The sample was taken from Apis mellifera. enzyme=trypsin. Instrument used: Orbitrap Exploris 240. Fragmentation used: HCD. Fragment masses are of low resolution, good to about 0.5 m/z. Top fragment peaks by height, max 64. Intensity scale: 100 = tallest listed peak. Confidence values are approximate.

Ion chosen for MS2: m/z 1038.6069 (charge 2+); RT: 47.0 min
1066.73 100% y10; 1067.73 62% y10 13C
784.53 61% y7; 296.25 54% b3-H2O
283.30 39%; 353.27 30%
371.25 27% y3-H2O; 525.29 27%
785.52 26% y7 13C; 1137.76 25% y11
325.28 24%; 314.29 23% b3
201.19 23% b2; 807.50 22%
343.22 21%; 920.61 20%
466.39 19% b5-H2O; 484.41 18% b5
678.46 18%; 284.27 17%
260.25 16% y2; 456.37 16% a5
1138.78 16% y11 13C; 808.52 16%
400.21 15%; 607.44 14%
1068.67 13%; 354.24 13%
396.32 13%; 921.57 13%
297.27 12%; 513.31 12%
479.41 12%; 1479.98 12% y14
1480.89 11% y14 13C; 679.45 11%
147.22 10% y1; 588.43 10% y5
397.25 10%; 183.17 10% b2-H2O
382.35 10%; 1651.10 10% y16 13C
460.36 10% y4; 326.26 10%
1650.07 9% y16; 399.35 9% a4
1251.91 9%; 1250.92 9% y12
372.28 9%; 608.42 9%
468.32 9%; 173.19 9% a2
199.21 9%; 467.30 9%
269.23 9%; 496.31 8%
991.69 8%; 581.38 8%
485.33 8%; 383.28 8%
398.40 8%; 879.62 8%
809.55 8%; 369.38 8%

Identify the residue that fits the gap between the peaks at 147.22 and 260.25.
The interval measures 113.03 and matches leucine or isoleucine (L/I), residue mass 113.08.

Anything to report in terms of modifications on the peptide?
No.

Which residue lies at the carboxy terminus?
That is lysine (K).

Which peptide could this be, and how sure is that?
ISLLGLNDLAPGKPVQAEIK
Confidence in the match: 0.99

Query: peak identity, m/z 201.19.
Assignment for m/z 201.19: b2, i.e. the first 2 residues (IS), charge 1+.

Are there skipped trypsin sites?
Missed cleavages: none.